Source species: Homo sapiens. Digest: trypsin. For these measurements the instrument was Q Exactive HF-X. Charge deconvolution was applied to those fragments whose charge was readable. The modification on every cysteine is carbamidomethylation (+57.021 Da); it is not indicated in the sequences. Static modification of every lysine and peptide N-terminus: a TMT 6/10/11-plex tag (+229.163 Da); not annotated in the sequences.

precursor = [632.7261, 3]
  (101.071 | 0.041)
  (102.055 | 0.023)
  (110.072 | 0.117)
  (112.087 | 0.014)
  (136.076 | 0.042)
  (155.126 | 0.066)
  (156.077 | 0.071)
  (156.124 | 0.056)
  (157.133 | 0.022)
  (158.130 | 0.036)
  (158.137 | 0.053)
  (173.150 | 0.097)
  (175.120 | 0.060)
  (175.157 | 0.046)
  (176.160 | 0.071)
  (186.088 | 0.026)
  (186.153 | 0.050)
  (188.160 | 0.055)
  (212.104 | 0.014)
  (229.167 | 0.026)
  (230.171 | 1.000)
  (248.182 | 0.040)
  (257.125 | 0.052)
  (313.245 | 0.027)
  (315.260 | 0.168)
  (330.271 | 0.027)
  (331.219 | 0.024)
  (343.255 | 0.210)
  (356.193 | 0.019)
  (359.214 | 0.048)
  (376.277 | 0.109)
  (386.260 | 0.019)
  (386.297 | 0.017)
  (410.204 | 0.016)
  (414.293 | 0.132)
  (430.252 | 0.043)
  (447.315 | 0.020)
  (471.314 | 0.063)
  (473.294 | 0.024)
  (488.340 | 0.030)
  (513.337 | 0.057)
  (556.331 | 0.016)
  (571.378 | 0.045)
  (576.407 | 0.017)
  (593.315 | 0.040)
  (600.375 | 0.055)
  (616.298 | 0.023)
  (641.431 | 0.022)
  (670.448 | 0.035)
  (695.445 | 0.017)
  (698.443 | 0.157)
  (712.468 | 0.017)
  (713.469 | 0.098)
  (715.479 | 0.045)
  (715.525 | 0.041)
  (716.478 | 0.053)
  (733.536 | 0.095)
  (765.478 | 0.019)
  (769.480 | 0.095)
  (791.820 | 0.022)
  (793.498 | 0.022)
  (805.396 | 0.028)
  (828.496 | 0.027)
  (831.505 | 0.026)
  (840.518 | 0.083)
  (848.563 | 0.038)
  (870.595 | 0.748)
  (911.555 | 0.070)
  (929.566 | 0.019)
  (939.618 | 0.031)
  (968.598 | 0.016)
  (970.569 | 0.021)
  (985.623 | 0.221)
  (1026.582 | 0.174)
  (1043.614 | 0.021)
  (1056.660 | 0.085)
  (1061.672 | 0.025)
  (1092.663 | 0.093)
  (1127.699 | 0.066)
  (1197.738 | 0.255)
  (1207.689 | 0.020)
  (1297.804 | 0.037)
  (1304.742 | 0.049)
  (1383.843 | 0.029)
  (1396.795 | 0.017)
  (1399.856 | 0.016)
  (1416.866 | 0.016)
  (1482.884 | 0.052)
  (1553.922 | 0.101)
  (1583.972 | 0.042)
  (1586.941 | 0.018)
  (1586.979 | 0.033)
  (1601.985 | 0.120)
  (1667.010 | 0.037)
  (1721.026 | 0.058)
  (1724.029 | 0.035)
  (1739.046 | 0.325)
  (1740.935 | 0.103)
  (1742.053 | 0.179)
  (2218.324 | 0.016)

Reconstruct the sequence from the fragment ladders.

The precursor at m/z 632.7261 with charge 3+ has a neutral mass of 1895.156 Da.

y ions read from the C-terminal end; the starting point is water plus a proton (19.018):
y1 156.077: +137.059 = H
y2 513.337: +357.260 = K(+229.16)
y3 870.595: +357.258 = K(+229.16)
y4 985.623: +115.028 = tentatively D
y5 1056.660: +71.037 = A
y6 1127.699: +71.039 = A
y8 1297.804: +170.105 = a gap that may be A + V, or G + L/I (this step gives no order)
y10 1482.884: +185.080 = a gap that may be A + N, or G + Q (this step gives no order)
y11 1553.922: +71.038 = A
Last y ion to MH+: 342.24 = L/I with the terminal +229.16

b-ion series, N-terminus onward, starting at 1.007 (a proton):
b1 343.255: +342.248 = L/I with the terminal +229.16
b2 414.293: +71.038 = A
b3 471.314: +57.021 = G
b5 698.443: +227.129 = a gap that may be A + R, or L/I + N, or Q + V (this step gives no order)
b6 769.480: +71.037 = A
b7 840.518: +71.038 = A
b8 911.555: +71.037 = A
b9 1026.582: +115.027 = tentatively D
b10 1383.843: +357.261 = K(+229.16)
The gap from the last b ion to the whole peptide (MH+, less water) is 494.31, which corresponds to a gap that may be H + K(+229.16) (this step gives no order)

From b 471.314, y 1297.804 and the neutral mass: 128.05 = Q
From b 698.443, y 1297.804 and the neutral mass: 99.08 = V

What the steps support is LAGQVAAA<gap 115.027>KKH; they leave the rest open. Mass does not tell L from I, so L stands for either.

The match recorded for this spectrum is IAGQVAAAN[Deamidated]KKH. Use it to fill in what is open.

N[Deamidated] accounts for the 115.027 gap (calc. 115.027).
The whole peptide comes to 1895.156 Da, against 1895.156 measured.

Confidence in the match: 99%
Fragment assignments: whole tag (230.171) | y3 (870.595) | y4 (985.623) | b1 (343.255) | b9 (1026.582) | a1 (315.260) | b5 (698.443) | b2 (414.293) | immonium H (110.072) | y11 (1553.922) | b6 (769.480) | y5 (1056.660) | b7 (840.518) | y1 (156.077) | b8 (911.555) | y6 (1127.699) | b3 (471.314) | y2 (513.337) | y10 (1482.884) | internal-AGQ (257.125) | immonium Q (101.071) | y8 (1297.804) | a5 (670.448) | b10 (1383.843) | internal-AGQV (356.193) | a2 (386.297) | y4-NH3 (968.598)